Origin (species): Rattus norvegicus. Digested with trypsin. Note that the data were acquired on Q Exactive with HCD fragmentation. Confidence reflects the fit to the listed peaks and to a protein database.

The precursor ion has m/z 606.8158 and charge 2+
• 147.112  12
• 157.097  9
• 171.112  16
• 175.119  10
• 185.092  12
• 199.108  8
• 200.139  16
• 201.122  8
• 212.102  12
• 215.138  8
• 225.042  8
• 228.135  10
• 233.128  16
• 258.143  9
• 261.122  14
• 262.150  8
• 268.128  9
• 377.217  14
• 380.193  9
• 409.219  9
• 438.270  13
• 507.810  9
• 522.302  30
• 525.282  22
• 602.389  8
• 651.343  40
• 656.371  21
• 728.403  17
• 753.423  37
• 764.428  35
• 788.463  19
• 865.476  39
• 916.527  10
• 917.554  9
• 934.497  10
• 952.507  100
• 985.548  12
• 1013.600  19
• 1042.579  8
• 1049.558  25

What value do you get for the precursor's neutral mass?
1211.617 Da, the result of (m/z minus 1.00728) times 2.

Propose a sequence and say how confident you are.
YPSTLELFSR, probability 99%

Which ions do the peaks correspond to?
952.507 -> y8, 651.343 -> y5, 865.476 -> y7, 764.428 -> y6, 522.302 -> y4, 1049.558 -> y9, 525.282 -> y9²⁺, 233.128 -> a2, 261.122 -> b2, 185.092 -> int(PS), 934.497 -> y8-H2O, 175.119 -> y1, 409.219 -> y3, 157.097 -> int(PS-CO), 262.150 -> y2, 215.138 -> int(TL)

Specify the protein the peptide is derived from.
Telomerase protein component 1 (Tep1, O08653), residues 475 to 484.

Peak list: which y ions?
y1, y2, y3, y4, y5, y6, y7, y8 and y9.